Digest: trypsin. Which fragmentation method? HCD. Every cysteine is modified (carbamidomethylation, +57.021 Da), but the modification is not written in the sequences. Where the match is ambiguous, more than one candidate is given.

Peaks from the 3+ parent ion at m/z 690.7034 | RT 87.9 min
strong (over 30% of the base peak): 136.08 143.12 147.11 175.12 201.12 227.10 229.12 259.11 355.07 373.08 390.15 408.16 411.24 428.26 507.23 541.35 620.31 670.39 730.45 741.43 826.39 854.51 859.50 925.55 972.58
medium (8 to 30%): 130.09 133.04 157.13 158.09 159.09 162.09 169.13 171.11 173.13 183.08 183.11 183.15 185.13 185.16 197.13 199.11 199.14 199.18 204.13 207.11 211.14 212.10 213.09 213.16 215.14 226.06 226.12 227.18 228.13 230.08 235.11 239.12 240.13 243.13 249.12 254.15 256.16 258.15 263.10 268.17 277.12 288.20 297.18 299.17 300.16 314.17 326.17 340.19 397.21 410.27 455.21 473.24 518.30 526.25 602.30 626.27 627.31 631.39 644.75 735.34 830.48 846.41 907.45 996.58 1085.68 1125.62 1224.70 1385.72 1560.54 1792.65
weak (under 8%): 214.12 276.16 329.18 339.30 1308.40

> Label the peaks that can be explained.
158.09 (y1-NH3) | 162.09 (a1) | 175.12 (y1) | 249.12 (a2) | 254.15 (PGV internal) | 256.16 (AAL internal) | 259.11 (b2-H2O) | 268.17 (IPG internal) | 277.12 (b2) | 300.16 (VEA internal) | 314.17 (LAE internal) | 326.17 (PEV internal) | 340.19 (LPE internal) | 390.15 (b3-H2O) | 397.21 (EIPG internal) | 408.16 (b3) | 411.24 (y4-NH3) | 428.26 (y4) | 455.21 (PEVE internal) | 507.23 (b4) | 526.25 (PEVEA internal) | 541.35 (y5) | 602.30 (b5-H2O) | 620.31 (b5) | 670.39 (y6) | 741.43 (y7) | 846.41 (b7) | 854.51 (y8) | 925.55 (y9) | 996.58 (y10) | 1125.62 (y11) | 1224.70 (y12)

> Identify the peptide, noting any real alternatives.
{"(+42.01)-FSMVLPEVEAALAEIPGVR": "secure, 99%"}

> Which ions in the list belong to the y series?
y1, y4, y5, y6, y7, y8, y9, y10, y11 and y12.

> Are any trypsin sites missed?
It has none.

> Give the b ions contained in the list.
b2, b3, b4, b5 and b7.